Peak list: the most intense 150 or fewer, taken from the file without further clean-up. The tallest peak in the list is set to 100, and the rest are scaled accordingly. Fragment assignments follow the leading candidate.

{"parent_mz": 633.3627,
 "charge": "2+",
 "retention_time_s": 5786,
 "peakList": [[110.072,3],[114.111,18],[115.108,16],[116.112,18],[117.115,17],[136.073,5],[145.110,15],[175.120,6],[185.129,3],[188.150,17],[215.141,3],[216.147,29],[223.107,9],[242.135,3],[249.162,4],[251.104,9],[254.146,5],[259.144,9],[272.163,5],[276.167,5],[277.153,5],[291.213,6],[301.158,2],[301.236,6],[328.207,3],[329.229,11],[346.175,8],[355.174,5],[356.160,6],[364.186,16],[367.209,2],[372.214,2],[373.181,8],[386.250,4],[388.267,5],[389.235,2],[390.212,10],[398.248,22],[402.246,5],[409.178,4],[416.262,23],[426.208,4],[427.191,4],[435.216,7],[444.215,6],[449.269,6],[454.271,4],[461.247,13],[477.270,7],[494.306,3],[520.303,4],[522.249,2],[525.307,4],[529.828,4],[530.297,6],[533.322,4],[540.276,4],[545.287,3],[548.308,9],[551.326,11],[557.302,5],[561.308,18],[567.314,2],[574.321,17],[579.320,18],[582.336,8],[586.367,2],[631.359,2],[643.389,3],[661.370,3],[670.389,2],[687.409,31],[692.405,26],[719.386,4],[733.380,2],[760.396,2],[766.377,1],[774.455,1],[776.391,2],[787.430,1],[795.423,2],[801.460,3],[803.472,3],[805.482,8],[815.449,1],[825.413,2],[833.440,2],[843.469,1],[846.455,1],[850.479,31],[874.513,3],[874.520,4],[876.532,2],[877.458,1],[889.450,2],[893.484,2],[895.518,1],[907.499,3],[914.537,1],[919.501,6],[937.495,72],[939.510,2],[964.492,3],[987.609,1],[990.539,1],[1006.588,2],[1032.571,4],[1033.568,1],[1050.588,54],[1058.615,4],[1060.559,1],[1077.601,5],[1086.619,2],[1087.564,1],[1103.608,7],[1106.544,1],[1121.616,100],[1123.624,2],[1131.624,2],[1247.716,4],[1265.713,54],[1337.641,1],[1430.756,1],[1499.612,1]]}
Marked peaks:
- 175.120: y1 +R
- 276.167: y2 +T
- 390.212: y3 +N
- 461.247: y4 +A
- 574.321: y5 +I
- 687.409: y6 +L
- 850.479: y7 +Y
- 937.495: y8 +S
- 1050.588: y9 +L
- 216.147: b1 +(+144.10)-A
- 329.229: b2 +L
- 416.262: b3 +S
- 579.320: b4 +Y
- 692.405: b5 +L
- 805.482: b6 +I
- 876.532: b7 +A
- 259.144: y2-NH3
- 373.181: y3-NH3
- 444.215: y4-NH3
- 557.302: y5-NH3
- 670.389: y6-NH3
- 833.440: y7-NH3
- 919.501: y8-H2O
- 1032.571: y9-H2O
- 398.248: b3-H2O
- 561.308: b4-H2O
- 188.150: a1
- 301.236: a2
- 388.267: a3
- 551.326: a4
- 185.129: int(IA)
- 223.107: int(SY-CO)
- 251.104: int(SY)
- 277.153: int(YL)
- 346.175: int(LSY-H2O)
- 364.186: int(LSY)
- 477.270: int(LSYL)
- 136.073: imm(Y)
- 145.110: cleaved tag
- 114.111: reporter ion
- 115.108: reporter ion
- 116.112: reporter ion
- 117.115: reporter ion
- 1033.568: y9-H2O 13C
Putative peptide: (+144.10)-ALSYLIANTR - confident, 99%
Mods: an iTRAQ 4-plex tag on the N-terminus
Theoretical neutral mass: 1264.7261 Da
Precursor error: -12.1 ppm
Explained intensity: 62%
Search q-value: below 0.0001
Observed mass: 1264.711 Da
Order taken from the database: none

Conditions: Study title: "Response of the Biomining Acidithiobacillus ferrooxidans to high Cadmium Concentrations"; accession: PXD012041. The sample analysed here came from Acidithiobacillus ferrooxidans ATCC 53993. The sample: strain: ATCC 53993; material: cells; itraq mix: control (114), adapted to 100 mM CdSO4 (115), 60 min shock in 75 mM CdSO4 (116). Protease used: trypsin. Source instrument: TripleTOF 5600.